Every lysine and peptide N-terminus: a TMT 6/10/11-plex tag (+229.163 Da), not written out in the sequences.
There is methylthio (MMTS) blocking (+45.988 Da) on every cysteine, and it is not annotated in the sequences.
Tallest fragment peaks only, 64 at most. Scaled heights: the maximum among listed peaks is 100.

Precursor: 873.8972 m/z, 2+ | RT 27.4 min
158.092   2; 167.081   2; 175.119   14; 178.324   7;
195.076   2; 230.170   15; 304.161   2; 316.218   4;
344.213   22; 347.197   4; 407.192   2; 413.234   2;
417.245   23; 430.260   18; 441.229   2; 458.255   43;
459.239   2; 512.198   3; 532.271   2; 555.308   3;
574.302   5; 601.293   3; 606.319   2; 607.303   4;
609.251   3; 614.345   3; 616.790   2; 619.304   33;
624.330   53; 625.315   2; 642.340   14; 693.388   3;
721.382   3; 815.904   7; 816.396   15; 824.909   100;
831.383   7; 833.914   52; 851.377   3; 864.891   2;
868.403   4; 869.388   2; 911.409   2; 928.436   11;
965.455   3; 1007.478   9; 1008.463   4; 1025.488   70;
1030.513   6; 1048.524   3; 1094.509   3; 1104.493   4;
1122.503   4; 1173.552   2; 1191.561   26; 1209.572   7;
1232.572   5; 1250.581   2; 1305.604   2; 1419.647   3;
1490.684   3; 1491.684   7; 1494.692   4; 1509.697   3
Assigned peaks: {"y1": 175.119, "y2": 304.161, "y3": 417.245, "y4": 532.271, "y5": 619.304, "y7": 831.383, "y8": 928.436, "y9": 1025.488, "b1": 344.213, "b2": 458.255, "b3": 555.308, "y1-NH3": 158.092, "y5-H2O": 601.293, "y7-H2O++": 407.192, "y8-NH3": 911.409, "y9-H2O": 1007.478, "y9-NH3": 1008.463, "y10-H3PO4": 1094.509, "y11-H3PO4": 1191.561, "y12-H3PO4": 1305.604, "b2-NH3": 441.229, "b4-H3PO4": 624.330, "b5-H3PO4": 721.382, "b8-H3PO4": 1030.513, "b10-H3PO4": 1232.572, "a1": 316.218, "a2": 430.260, "parent-H3PO4++": 824.909, "parent-H2O++": 864.891, "int. PPDSD": 512.198, "int. PPPDSD": 609.251, "whole tag": 230.170}
Best hit: NNPS[+79.9663]PPPDSDLER (confidence 99%)
Mods: phosphorylation on S4
Elemental formula: C67[13C]4H113N19[15N]O29P
Matched intensity: 73%
Bond coverage: 11 of 12
Precursor neutral mass: 1745.780 Da

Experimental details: Organism of origin: Mus musculus. Sample conditions: strain: C57BL/6J; material: quadriceps muscle; extract: TiO2 phosphopeptide enrichment (acetyl-lysine flow-through); sex: female; mixed groups: young, aged, aged + Corylin, pooled reference. Proteolysis was carried out with trypsin. Recorded on Orbitrap Fusion Lumos.